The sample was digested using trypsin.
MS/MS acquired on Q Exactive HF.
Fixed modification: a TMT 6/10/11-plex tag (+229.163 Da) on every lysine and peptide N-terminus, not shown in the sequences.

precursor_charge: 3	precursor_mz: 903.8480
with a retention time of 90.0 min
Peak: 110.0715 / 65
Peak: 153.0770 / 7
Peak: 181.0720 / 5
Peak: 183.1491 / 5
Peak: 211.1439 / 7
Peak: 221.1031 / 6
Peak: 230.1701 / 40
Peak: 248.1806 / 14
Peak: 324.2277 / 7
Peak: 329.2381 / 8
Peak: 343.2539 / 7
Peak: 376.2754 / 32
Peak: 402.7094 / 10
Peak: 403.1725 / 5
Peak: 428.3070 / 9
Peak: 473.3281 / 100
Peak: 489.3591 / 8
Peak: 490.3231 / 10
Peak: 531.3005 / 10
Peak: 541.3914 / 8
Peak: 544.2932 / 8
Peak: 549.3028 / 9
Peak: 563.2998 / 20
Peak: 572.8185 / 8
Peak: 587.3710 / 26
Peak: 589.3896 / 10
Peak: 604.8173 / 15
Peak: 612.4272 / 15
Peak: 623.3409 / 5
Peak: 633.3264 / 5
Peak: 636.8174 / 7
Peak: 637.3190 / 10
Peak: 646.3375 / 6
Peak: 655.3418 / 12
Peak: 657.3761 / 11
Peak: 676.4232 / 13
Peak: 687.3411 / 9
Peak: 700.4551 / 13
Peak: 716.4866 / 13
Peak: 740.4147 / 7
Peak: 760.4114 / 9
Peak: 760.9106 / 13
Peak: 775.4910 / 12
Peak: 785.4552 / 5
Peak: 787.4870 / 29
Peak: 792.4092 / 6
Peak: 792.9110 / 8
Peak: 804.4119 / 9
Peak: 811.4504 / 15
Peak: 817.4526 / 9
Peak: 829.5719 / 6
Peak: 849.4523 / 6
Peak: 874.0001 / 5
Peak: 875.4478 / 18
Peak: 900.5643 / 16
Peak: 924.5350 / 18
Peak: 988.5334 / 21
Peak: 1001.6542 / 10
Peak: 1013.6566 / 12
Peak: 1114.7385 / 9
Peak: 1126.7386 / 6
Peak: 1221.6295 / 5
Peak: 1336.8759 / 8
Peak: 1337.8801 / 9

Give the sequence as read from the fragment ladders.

The precursor, m/z 903.8480 with charge state 3+, has neutral mass 2708.522 Da.

y-ion series, C-terminus onward, starting at 19.018 (water plus a proton):
y1 376.2754: +357.2576 = K(+229.16)
y2 473.3281: +97.0527 = P
y3 587.3710: +114.0429 = N
y4 700.4551: +113.0841 = L/I
y5 787.4870: +87.0319 = S
y6 900.5643: +113.0773 = L/I
y7 1013.6566: +113.0923 = L/I
y8 1126.7386: +113.0820 = L/I
y10 1336.8759: +210.1373 = a gap (could be L/I + P, in either order)
The whole peptide (MH+) lies 1372.65 above the last y ion, matching an unassigned stretch

b ladder, read from the N-terminal end, beginning with a proton (1.007):
b(n) 544.2932: +543.2859 = a gap (could be Q + W, after taking off the terminal +229.16, in either order)
b(n) 657.3761: +113.0829 = L/I
b(n) 804.4119: +147.0358 = M(+15.99)
b(n) 875.4478: +71.0359 = A
b(n) 988.5334: +113.0856 = L/I

Given the precursor mass, the b ion at 988.5334 and the y ion at 1336.8759 break bonds that are 385.13 apart: an unassigned stretch

The steps fix (543.2859 Da)LM(+15.99)AL(385.13 Da)(210.1373 Da)LLLSLNPK, where a mass stands for residues that they leave open. Any L could be I.

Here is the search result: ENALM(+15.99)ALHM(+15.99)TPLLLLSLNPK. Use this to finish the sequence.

543.2859: (+229.16)-ENA, 543.286 by calculation
385.13: HM(+15.99)T, 385.142 by calculation
210.1373: PL, 210.137 by calculation
Its calculated mass is 2708.537 Da, and the precursor gives 2708.522.

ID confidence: almost certain
Peak assignments:
* 110.0715 = H immonium
* 183.1491 = int(PL-CO)
* 211.1439 = int(PL)
* 230.1701 = whole tag
* 324.2277 = int(PLL)
* 376.2754 = y1
* 473.3281 = y2
* 544.2932 = b3
* 563.2998 = b8 2+
* 587.3710 = y3
* 636.8174 = b9 2+
* 637.3190 = b9 2+ isotope
* 657.3761 = b4
* 687.3411 = b10 2+
* 700.4551 = y4
* 740.4147 = b5-CH4SO
* 787.4870 = y5
* 792.4092 = b12 2+
* 792.9110 = b12 2+ isotope
* 804.4119 = b5
* 811.4504 = b6-CH4SO
* 875.4478 = b6
* 900.5643 = y6
* 924.5350 = b7-CH4SO
* 988.5334 = b7
* 1013.6566 = y7
* 1126.7386 = y8
* 1336.8759 = y10
* 1337.8801 = y10 isotope